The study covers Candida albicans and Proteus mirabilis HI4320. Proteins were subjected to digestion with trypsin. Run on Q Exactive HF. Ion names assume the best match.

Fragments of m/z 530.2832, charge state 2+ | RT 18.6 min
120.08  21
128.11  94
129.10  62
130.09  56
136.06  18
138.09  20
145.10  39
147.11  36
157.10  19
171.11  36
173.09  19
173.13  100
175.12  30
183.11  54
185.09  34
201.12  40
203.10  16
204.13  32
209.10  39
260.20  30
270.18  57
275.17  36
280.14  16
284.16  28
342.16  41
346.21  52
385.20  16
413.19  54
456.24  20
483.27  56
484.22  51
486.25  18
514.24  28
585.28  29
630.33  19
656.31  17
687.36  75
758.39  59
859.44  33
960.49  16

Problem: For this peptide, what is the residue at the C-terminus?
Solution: Residue: lysine (K).

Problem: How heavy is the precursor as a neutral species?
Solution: It comes to 1058.552 Da, via (m/z − 1.00728) × 2.

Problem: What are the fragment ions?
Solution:
ion	m/z
F immonium	120.08
y1-H2O+	129.10
y1-NH3+	130.09
TA-CO internal	145.10
y1+	147.11
TA internal	173.09
a2+	173.13
b2-H2O+	183.11
TT-H2O internal	185.09
b2+	201.12
TT internal	203.10
y2+	204.13
HA internal	209.10
y3+	275.17
HAA internal	280.14
b3-H2O+	284.16
GFH internal	342.16
y4+	346.21
AGFH internal	413.19
y5+	483.27
y6+	630.33
y7+	687.36
y8+	758.39
y9+	859.44
y10+	960.49

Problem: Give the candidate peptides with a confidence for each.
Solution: VTTAGFHAAGK, firm, 99%

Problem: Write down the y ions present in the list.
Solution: y1, y2, y3, y4, y5, y6, y7, y8, y9 and y10.

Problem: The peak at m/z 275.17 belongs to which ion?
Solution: m/z 275.17 corresponds to y3+, i.e. the last 3 residues (AGK), charge 1+.